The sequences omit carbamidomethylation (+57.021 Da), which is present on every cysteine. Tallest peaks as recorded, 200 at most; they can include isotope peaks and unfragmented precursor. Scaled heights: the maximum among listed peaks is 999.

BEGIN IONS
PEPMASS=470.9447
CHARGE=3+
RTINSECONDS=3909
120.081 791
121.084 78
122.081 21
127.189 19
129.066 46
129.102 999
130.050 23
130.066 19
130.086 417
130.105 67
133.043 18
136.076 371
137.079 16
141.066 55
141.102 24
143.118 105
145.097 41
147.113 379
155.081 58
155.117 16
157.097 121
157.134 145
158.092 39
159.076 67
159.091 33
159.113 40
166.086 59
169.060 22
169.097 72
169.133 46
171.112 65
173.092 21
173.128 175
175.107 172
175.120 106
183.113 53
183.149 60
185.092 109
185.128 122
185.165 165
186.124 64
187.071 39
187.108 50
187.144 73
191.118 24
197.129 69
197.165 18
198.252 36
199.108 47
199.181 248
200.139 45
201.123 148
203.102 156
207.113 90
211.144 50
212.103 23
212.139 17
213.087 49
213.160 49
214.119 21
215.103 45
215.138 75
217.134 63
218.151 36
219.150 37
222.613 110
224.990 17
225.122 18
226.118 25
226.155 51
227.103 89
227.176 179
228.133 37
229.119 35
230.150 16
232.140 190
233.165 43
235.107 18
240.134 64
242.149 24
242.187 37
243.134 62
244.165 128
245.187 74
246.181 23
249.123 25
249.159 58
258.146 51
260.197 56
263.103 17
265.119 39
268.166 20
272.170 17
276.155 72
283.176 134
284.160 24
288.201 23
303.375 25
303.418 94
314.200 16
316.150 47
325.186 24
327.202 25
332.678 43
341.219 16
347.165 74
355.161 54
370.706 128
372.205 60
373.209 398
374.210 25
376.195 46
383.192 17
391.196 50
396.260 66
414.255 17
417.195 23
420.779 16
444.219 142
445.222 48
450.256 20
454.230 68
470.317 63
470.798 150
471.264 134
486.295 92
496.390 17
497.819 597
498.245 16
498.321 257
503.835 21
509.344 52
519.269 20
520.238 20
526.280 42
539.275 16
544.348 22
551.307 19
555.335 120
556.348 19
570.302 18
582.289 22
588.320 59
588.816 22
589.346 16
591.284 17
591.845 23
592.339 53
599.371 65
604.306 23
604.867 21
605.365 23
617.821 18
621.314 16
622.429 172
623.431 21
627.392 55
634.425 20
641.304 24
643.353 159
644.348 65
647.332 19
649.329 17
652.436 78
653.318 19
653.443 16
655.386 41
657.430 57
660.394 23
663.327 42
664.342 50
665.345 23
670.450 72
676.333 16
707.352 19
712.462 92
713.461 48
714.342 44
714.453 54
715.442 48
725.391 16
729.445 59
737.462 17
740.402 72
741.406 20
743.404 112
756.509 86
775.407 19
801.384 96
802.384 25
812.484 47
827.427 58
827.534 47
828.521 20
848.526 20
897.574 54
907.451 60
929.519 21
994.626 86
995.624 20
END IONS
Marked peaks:
- 129.102: y1-H2O
- 497.819: y9^2
- 130.086: y1-NH3
- 373.209: y3
- 147.113: y1
- 498.321: y9^2 M+1
- 622.429: int. PGKLII
- 175.107: a2
- 203.102: b2
- 283.176: int. PGK
- 555.335: y10^2
- 185.092: b2-H2O
- 712.462: y6
- 486.295: y4
- 994.626: y9
- 276.155: y2
- 396.260: int. PGKL
- 599.371: y5
- 897.574: y8
- 509.344: int. PGKLI
- 258.146: y2-H2O
- 187.108: y3^2
- 713.461: y6 M+1
- 316.150: int. TVD
- 655.386: y12^2
- 374.210: y3 M+1
- 284.160: b3-H2O
- 417.195: b4
- 605.365: y11^2 M+1
- 623.431: int. PGKLII M+1
- 604.867: y11^2
- 995.624: y9 M+1
- 130.066: y2-NH3^2
- 420.779: y7^2
Sequence: TTVDPGKLIIPEK
Estimated probability: 0.99
Other possibilities: none
Modifications: none | Elemental formula: C64H111N15O20 | Theoretical neutral mass: 1409.8130 Da | Explained intensity: 34% | Bonds covered: 12 of 12 | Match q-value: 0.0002 | Measured neutral mass: 1409.812 Da | Residues the ladder does not order: none

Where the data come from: For digestion, trypsin was used. Tandem mass spectra were obtained by HCD.